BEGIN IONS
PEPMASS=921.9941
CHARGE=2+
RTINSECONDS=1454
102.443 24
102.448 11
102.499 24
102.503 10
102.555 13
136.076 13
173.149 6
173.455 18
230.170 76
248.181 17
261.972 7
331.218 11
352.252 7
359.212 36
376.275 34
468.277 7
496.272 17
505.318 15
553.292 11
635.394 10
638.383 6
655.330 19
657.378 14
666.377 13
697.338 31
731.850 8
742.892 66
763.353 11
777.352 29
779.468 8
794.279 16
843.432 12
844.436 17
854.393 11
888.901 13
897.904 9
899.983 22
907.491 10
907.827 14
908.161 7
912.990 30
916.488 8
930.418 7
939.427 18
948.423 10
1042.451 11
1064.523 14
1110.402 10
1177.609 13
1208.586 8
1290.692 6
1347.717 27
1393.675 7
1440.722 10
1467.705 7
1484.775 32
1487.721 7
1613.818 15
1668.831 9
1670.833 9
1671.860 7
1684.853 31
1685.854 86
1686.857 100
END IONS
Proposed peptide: [+229.1629]-EHGLIFMETSAK[+229.1629] with a sodium ion in place of a proton (+21.982 Da) (unlocalised)
Reliability: 90%
Neutral mass: 1841.974 Da
Fragment assignments:
230.170: intact tag
331.218: a1
359.212: b1
376.275: y1
468.277: a2
496.272: b2
553.292: b3
635.394: y4
638.383: a4
655.330: b9++
666.377: b4
742.892: y11++
779.468: b5
912.990: precursor-H2O++
1064.523: y7
1177.609: y8
1208.586: b8
1290.692: y9
1347.717: y10
1467.705: b11
1484.775: y11

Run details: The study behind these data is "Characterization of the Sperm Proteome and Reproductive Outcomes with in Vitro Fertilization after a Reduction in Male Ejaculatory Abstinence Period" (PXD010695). Source organism: Homo sapiens. Sample conditions: material: sperm from semen; clinical group: normal. Cleaved with trypsin. Spectra were acquired by HCD fragmentation; the instrument was Orbitrap Fusion.